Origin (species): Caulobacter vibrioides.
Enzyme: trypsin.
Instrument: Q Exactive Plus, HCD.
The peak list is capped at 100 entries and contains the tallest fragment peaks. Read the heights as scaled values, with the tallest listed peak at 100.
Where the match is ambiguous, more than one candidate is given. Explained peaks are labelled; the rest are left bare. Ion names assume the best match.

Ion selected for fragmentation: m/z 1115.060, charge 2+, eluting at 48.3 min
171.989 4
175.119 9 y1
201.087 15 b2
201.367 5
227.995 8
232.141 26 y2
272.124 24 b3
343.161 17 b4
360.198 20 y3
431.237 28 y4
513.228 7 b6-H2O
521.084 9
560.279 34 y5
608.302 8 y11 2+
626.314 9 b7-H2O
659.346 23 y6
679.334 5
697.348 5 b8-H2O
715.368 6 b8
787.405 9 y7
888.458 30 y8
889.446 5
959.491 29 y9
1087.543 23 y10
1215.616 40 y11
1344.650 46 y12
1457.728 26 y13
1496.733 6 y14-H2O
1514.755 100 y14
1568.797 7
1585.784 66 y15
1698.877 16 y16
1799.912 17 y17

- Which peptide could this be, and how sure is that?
  AEAASTLAGLEQQATQVEAQGR (0.99)